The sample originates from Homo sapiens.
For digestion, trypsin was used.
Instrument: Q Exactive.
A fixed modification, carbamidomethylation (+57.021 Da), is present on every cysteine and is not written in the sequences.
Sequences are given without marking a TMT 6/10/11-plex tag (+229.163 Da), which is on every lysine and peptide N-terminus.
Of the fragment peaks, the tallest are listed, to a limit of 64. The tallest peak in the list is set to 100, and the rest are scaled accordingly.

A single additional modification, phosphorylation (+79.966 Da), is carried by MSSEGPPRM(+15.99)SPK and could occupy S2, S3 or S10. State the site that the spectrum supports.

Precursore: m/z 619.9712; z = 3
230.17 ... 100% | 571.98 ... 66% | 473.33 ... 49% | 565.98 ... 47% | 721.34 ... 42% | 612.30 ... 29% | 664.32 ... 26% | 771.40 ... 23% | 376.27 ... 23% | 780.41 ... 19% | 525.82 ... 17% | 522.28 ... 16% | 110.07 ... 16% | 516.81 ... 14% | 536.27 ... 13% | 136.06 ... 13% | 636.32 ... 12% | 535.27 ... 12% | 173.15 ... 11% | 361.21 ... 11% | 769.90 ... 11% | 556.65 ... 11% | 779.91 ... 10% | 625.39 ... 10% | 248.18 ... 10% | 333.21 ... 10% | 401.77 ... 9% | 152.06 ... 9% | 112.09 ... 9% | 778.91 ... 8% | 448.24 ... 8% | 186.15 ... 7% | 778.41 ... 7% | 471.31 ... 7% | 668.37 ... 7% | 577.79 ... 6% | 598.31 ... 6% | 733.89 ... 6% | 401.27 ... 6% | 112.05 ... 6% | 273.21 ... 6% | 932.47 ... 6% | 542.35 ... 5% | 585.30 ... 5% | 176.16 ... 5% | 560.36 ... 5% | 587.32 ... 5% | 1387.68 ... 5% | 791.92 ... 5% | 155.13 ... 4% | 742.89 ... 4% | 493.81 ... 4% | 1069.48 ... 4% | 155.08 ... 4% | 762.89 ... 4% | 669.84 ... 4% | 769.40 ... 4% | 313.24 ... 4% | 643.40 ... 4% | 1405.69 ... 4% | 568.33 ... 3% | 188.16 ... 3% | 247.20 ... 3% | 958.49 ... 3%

S10 is the site: MSSEGPPRM(+15.99)S(+79.97)PK. The ions b8^2 at 536.27, b4 at 664.32 and b5 at 721.34 fit S10 and not S3. The signal assigned to b8^2 at 536.27, b4 at 664.32 and b5 at 721.34 is compatible with S10 and not with S2.

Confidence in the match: near certain
Assignments:
| m/z | ion |
|---|---|
| 112.09 | R-NH3 immonium |
| 230.17 | tag ion |
| 333.21 | a1 |
| 361.21 | b1 |
| 376.27 | y1 |
| 448.24 | b2 |
| 473.33 | y2 |
| 535.27 | b3 |
| 536.27 | b8^2 |
| 542.35 | y3-H3PO4 |
| 587.32 | p-H3PO4^3 |
| 636.32 | a4 |
| 664.32 | b4 |
| 721.34 | b5 |